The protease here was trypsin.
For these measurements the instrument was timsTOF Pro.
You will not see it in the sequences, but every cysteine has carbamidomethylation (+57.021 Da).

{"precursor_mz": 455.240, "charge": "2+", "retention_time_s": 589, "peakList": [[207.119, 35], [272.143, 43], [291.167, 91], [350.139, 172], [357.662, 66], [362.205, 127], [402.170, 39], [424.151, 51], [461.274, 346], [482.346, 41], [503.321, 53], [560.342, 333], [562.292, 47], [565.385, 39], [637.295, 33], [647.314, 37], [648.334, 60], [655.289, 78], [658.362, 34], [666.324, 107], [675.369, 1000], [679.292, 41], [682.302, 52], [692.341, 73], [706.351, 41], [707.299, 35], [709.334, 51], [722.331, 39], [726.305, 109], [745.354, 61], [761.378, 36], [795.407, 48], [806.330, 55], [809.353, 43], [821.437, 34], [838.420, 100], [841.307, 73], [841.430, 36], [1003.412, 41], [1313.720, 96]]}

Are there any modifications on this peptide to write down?
No, none to report.

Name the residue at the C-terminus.
K, lysine.

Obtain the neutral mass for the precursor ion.
Applying (m/z − 1.00728) × 2 yields 908.465 Da.

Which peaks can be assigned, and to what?
291.167  y(3)+ +GSK
362.205  y(4)+ +A
461.274  y(5)+ +V
560.342  y(6)+ +V
675.369  y(7)+ +D
350.139  b(3)+ +AYD
745.354  b(8)-H2O+

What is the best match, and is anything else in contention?
1. AYDVVAGSK	very high, 99%